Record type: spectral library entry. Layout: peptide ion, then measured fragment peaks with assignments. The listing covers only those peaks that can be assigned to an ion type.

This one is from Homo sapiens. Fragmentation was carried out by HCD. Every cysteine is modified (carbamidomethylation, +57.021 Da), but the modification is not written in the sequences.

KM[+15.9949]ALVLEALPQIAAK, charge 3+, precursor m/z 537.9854
129.102 58 y1-H2O
147.112 24 y1
215.137 56 int(LE-CO)
226.117 199 int(PQ)
243.133 82 int(LE)
289.185 64 y3
314.195 202 y6++
339.201 136 int(LPQ)
401.226 71 b7++
402.270 91 y4
410.236 130 int(ALPQ)
431.231 20 int(M[+15.9949]ALV)
460.256 51 b4
481.276 78 int(PQIAA)
495.324 24 b5-CH4SO
530.325 66 y5
559.325 248 b5
627.379 999 y6
672.407 220 b6
737.450 53 b7-CH4SO
740.462 75 y7
801.450 266 b7
808.489 89 b8-CH4SO
811.501 84 y8
854.472 34 b8-H2O
872.485 300 b8
940.535 59 y9
Reliability: 0.99